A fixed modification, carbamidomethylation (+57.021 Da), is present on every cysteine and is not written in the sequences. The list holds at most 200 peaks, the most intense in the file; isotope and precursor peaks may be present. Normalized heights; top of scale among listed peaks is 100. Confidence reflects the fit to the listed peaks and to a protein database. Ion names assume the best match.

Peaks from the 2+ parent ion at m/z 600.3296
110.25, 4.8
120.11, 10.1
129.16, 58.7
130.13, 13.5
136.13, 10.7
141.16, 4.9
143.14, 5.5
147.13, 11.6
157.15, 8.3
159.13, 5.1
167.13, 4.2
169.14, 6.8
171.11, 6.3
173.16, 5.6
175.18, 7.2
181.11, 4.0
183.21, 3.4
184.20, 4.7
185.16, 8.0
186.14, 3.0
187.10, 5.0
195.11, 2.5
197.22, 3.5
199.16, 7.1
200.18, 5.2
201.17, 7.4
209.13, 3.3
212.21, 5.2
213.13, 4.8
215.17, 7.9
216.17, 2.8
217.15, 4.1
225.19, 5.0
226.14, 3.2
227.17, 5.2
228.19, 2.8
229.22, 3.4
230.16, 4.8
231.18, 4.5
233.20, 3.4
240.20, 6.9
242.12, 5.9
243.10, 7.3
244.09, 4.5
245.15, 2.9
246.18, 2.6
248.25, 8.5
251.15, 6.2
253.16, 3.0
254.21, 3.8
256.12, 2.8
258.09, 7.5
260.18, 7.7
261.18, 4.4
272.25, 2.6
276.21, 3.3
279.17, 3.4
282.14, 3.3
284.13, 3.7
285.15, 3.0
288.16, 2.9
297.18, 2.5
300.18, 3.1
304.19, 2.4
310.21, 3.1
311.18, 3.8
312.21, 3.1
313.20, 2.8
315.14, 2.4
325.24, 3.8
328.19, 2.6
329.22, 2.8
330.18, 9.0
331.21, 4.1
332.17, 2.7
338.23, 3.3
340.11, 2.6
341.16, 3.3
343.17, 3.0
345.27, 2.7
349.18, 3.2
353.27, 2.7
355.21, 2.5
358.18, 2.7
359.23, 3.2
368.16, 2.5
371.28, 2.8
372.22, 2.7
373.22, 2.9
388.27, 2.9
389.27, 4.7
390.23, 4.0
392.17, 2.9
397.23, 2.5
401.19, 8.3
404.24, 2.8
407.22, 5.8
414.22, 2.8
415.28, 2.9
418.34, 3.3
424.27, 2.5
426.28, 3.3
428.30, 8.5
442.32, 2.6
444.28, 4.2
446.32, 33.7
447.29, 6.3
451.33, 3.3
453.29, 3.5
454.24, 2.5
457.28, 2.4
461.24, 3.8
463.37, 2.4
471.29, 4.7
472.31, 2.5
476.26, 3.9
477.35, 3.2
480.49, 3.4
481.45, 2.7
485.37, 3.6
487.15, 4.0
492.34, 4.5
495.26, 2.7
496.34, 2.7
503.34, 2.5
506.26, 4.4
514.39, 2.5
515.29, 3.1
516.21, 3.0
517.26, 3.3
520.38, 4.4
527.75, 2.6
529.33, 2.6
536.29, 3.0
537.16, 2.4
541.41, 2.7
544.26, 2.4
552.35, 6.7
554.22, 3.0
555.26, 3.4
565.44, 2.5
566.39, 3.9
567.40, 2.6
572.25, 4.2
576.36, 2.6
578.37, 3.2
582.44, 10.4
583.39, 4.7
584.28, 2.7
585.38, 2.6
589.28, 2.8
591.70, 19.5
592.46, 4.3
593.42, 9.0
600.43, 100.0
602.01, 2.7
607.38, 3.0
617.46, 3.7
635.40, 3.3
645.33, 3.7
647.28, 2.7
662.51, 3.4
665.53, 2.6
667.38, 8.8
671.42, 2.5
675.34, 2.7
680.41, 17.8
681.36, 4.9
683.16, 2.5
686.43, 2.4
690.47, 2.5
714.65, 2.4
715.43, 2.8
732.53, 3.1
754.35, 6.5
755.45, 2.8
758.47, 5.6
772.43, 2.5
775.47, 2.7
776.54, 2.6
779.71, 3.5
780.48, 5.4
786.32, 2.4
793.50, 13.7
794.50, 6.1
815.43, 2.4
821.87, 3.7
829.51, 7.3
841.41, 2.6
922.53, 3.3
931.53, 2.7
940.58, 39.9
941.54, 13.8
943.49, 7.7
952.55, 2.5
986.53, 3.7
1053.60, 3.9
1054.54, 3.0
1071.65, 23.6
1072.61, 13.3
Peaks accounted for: 120.11 is imm. F; 129.16 is y(1)-H2O; 136.13 is imm. Y; 147.13 is y(1); 230.16 is a(2); 240.20 is b(2)-H2O; 258.09 is b(2); 260.18 is y(2); 389.27 is y(3)-H2O; 404.24 is b(3)-NH3; 407.22 is y(3); 520.38 is y(4); 552.35 is b(4); 591.70 is precursor-H2O²⁺; 680.41 is b(5); 681.36 is b(5)+i; 775.47 is b(6)-H2O; 793.50 is b(6); 794.50 is b(6)+i; 922.53 is b(7)-H2O; 940.58 is b(7); 941.54 is b(7)+i; 1071.65 is y(8); 1072.61 is y(8)+i
Matches:
* QEYMKIFLK: 0.95
Elemental formula: C57H90N12O14S
Calculated monoisotopic mass: 1198.6420 Da
Explained intensity: 27%
Bond coverage: 7 of 8
From protein: TOG array regulator of axonemal microtubules protein 1 (TOGARAM1, Q9Y4F4)
Organism: Homo sapiens
Residues whose order the peaks leave open: Y3-M4

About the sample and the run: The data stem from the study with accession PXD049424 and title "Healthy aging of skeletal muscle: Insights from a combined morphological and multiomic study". The sample was obtained from Homo sapiens. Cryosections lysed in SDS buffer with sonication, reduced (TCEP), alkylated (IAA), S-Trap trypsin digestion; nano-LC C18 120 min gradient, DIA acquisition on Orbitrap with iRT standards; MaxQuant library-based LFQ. Recorded for this sample: material: skeletal muscle biopsy; clinical group: healthy (no neuromuscular disorder); extract: whole tissue protein lysate, tryptic digest. Proteolytic enzyme: trypsin. Fragment spectra were generated by HCD and measured on Orbitrap Fusion Lumos. Fragments were measured at unit resolution, so match them within 0.5 m/z.